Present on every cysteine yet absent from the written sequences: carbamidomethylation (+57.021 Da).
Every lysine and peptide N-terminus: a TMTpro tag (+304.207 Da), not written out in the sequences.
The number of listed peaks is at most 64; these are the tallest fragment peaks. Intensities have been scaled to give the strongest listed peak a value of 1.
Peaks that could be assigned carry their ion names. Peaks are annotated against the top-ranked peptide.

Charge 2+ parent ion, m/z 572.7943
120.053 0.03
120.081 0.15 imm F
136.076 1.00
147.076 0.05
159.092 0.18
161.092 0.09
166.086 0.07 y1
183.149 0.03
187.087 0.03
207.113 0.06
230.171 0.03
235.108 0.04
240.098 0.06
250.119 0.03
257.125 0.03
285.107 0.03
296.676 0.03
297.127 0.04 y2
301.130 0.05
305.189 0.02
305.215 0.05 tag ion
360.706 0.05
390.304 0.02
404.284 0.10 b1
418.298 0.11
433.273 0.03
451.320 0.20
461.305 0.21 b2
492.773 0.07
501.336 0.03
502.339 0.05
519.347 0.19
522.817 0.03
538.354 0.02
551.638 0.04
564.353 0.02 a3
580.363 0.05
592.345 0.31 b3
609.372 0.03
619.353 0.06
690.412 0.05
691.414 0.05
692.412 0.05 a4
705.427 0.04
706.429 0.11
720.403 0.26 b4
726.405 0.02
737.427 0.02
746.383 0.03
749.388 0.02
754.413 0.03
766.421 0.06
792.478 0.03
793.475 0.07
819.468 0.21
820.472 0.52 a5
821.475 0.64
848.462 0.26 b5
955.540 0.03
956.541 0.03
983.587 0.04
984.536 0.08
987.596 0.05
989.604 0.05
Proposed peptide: VGMQQMF
Confidence: secure, 98%
Mods: only the fixed ones
Formula: C44[13C]7H82N10[15N]2O13S2
Error: -0.1 ppm
Intensity explained: 31%
Protein: Lysophosphatidic acid phosphatase type 6 (Acp6, Q8BP40)
Taxon: Mus musculus
Neutral mass: 1143.574 Da
Peptide ends: one end was not made by the enzyme

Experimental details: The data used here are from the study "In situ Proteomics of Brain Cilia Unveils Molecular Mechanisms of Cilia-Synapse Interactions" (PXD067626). This sample is of Mus musculus origin. Sample details: extract: streptavidin-enriched biotinylated proteins; fraction: fraction 8. The proteins had been digested by trypsin. The spectra were recorded with HCD fragmentation.